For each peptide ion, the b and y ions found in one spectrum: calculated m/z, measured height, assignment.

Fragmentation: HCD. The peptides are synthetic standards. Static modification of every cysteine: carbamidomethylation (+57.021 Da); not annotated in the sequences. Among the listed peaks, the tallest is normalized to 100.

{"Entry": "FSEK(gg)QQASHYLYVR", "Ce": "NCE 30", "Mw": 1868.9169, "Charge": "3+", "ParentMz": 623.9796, "peak_list": [[175.119,36,"y1"],[235.108,37,"b2"],[274.187,11,"y2"],[425.732,39,"y6 2+"],[431.706,4,"b6 2+"],[437.251,33,"y3"],[469.248,20,"y7 2+"],[504.767,29,"y8 2+"],[550.335,56,"y4"],[568.796,25,"y9 2+"],[579.270,14,"b9 2+"],[606.288,15,"b4"],[632.825,33,"y10 2+"],[713.398,100,"y5"],[734.347,10,"b5"],[753.894,86,"y11 2+"],[818.416,56,"y12 2+"],[850.457,40,"y6"],[861.932,98,"y13 2+"],[937.489,53,"y7"],[1008.526,39,"y8"],[1136.585,25,"y9"],[1264.643,17,"y10"]]}

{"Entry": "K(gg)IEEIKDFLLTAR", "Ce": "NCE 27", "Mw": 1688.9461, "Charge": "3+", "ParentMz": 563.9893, "peak_list": [[175.119,3,"y1"],[230.648,2,"y4 2+"],[246.156,4,"y2"],[287.190,1,"y5 2+"],[347.204,26,"y3"],[356.229,16,"b2"],[360.724,2,"y6 2+"],[428.250,3,"b6 2+"],[460.288,67,"y4"],[482.285,19,"y8 2+"],[485.272,8,"b3"],[485.764,26,"b7 2+"],[538.827,34,"y9 2+"],[559.298,25,"b8 2+"],[573.372,43,"y5"],[603.348,10,"y10 2+"],[614.314,20,"b4"],[615.840,15,"b9 2+"],[667.869,100,"y11 2+"],[672.382,6,"b10 2+"],[720.440,26,"y6"],[722.906,3,"b11 2+"],[724.411,24,"y12 2+"],[727.398,28,"b5"],[835.467,49,"y7"],[855.493,4,"b6"],[963.562,6,"y8"],[970.520,4,"b7"],[1117.589,4,"b8"],[1230.673,2,"b9"]]}

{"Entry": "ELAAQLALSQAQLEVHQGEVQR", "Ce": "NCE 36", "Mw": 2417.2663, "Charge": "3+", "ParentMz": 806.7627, "peak_list": [[175.119,26,"y1"],[243.134,71,"b2"],[303.178,13,"y2"],[314.171,42,"b3"],[385.208,16,"b4"],[402.246,25,"y3"],[427.217,11,"y7 2+"],[476.752,3,"y8 2+"],[531.289,6,"y4"],[541.273,6,"y9 2+"],[588.310,53,"y5"],[597.815,8,"y10 2+"],[626.351,5,"b6"],[661.844,2,"y11 2+"],[697.363,19,"y12 2+"],[716.369,53,"y6"],[761.392,6,"y13 2+"],[804.908,22,"y14 2+"],[853.427,100,"y7"],[861.450,14,"y15 2+"],[896.969,12,"y16 2+"],[952.496,59,"y8"],[953.511,31,"y17 2+"],[1009.021,6,"b19 2+"],[1017.540,2,"y18 2+"],[1081.538,67,"y9"],[1194.623,51,"y10"],[1322.681,33,"y11"],[1393.718,35,"y12"],[1521.777,7,"y13"],[1608.809,17,"y14"],[1721.893,2,"y15"]]}

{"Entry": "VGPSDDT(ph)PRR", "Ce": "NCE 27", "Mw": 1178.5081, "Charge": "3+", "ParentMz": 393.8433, "peak_list": [[157.097,26,"b2"],[175.119,17,"y1"],[214.640,100,"y3 2+"],[305.147,4,"y4 2+"],[362.661,6,"y5 2+"],[420.174,6,"y6 2+"],[428.273,17,"y3"],[463.690,23,"y7 2+"],[512.216,21,"y8 2+"],[540.727,36,"y9 2+"],[609.287,4,"y4"],[724.314,5,"y5"],[926.373,6,"y7"]]}

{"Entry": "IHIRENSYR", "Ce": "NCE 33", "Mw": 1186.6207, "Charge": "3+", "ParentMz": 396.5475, "peak_list": [[175.119,15,"y1"],[251.150,16,"b2"],[338.182,4,"y2"],[412.704,15,"y6 2+"],[425.214,5,"y3"],[469.246,100,"y7 2+"],[537.776,53,"y8 2+"],[539.257,6,"y4"],[668.300,8,"y5"]]}

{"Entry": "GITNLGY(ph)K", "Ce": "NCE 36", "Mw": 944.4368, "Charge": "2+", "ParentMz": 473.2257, "peak_list": [[147.113,17,"y1"],[171.113,26,"b2"],[272.160,6,"b3"],[386.203,4,"b4"],[390.142,36,"y2"],[447.164,100,"y3"],[560.248,55,"y4"],[674.291,17,"y5"],[775.339,27,"y6"]]}

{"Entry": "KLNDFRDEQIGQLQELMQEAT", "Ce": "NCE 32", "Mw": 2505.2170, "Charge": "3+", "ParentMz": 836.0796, "peak_list": [[120.066,27,"y1"],[191.103,21,"y2"],[242.186,5,"b2"],[320.145,5,"y3"],[448.204,7,"y4"],[471.256,10,"b4"],[509.751,3,"b8 2+"],[573.781,16,"b9 2+"],[579.244,3,"y5"],[630.323,21,"b10 2+"],[658.833,10,"b11 2+"],[722.863,57,"b12 2+"],[779.405,46,"b13 2+"],[843.434,36,"b14 2+"],[889.453,4,"b7"],[907.955,100,"b15 2+"],[964.497,48,"b16 2+"],[1018.495,6,"b8"],[1030.017,17,"b17 2+"],[1094.047,9,"b18 2+"],[1146.554,7,"b9"],[1158.568,4,"b19 2+"],[1259.638,8,"b10"],[1316.659,3,"b11"],[1444.718,4,"b12"]]}

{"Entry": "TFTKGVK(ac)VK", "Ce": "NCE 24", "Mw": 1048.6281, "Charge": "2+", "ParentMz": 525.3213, "peak_list": [[147.113,31,"y1"],[246.181,9,"y2"],[249.123,48,"b2"],[350.171,19,"b3"],[401.263,99,"y7 2+"],[402.734,10,"b7 2+"],[416.287,14,"y3"],[474.797,27,"y8 2+"],[515.355,4,"y4"],[572.377,78,"y5"],[634.356,4,"b6"],[700.472,37,"y6"],[801.519,100,"y7"],[903.530,26,"b8"]]}

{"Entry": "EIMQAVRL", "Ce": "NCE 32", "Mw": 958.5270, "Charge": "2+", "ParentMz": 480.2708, "peak_list": [[132.102,6,"y1"],[243.134,17,"b2"],[288.203,18,"y2"],[359.207,3,"y6 2+"],[387.271,18,"y3"],[458.309,66,"y4"],[586.367,71,"y5"],[717.408,100,"y6"],[830.492,2,"y7"]]}

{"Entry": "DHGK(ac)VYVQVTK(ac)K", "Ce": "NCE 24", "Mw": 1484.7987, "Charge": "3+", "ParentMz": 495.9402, "peak_list": [[147.113,5,"y1"],[240.614,2,"b4 2+"],[253.093,3,"b2"],[259.171,6,"y4 2+"],[290.148,5,"b5 2+"],[317.218,9,"y2"],[323.200,10,"y5 2+"],[371.680,40,"b6 2+"],[372.734,10,"y6 2+"],[418.266,44,"y3"],[421.214,26,"b7 2+"],[454.266,4,"y7 2+"],[480.220,20,"b4"],[485.243,7,"b8 2+"],[517.334,70,"y4"],[534.777,3,"b9 2+"],[579.289,82,"b5"],[645.393,95,"y5"],[742.352,100,"b6"],[744.461,26,"y6"],[841.420,28,"b7"],[907.525,6,"y7"],[969.479,13,"b8"]]}

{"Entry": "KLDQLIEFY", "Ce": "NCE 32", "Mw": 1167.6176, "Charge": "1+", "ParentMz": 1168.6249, "peak_list": [[182.081,8,"y1"],[242.186,15,"b2"],[329.150,11,"y2"],[357.213,33,"b3"],[485.272,31,"b4"],[598.356,100,"b5"],[711.440,77,"b6"],[840.483,53,"b7"],[987.551,28,"b8"]]}

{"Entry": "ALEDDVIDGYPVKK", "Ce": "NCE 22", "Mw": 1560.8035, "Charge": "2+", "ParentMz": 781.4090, "peak_list": [[147.113,17,"y1"],[185.128,32,"b2"],[275.208,19,"y2"],[314.171,14,"b3"],[429.198,23,"b4"],[471.329,84,"y4"],[544.225,26,"b5"],[567.314,5,"y10 2+"],[624.827,28,"y11 2+"],[643.293,51,"b6"],[689.348,96,"y12 2+"],[691.414,97,"y6"],[745.891,16,"y13 2+"],[756.377,25,"b7"],[806.441,72,"y7"],[871.404,55,"b8"],[919.525,100,"y8"],[1018.593,20,"y9"],[1091.489,35,"b10"],[1133.620,24,"y10"],[1248.647,34,"y11"],[1377.690,20,"y12"]]}